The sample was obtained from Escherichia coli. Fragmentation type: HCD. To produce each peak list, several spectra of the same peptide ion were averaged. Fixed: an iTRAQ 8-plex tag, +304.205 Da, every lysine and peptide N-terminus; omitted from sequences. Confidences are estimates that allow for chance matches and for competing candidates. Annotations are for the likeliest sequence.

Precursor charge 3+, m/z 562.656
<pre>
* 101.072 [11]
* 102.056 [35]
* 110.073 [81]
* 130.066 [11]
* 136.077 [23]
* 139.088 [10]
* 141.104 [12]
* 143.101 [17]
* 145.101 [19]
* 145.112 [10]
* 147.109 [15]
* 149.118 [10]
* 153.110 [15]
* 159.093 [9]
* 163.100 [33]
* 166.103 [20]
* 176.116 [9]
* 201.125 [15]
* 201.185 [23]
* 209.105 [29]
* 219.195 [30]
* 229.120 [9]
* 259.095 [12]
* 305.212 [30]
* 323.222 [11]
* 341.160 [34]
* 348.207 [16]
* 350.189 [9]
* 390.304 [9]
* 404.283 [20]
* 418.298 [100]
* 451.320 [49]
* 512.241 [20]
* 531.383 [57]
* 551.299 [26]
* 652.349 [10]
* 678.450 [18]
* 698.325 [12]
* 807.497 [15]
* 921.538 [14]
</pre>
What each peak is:
341.160: y3
551.299: y5
652.349: y6
418.298: b1
531.383: b2
678.450: b3
807.497: b4
921.538: b5
390.304: a1
209.105: HA internal
348.207: PLH internal
102.056: E immonium
110.073: H immonium
305.212: intact tag
Top hit: ILFENLTPLHAN
Probability: 99%
Modifications: only the fixed ones
Chemical formula: C71[13C]7H124N19[15N]O21
Theoretical neutral mass: 1684.9455 Da
Explained intensity: 52%
Taxon: Escherichia coli
Stretches of unproven order: P8-L9, H10-N12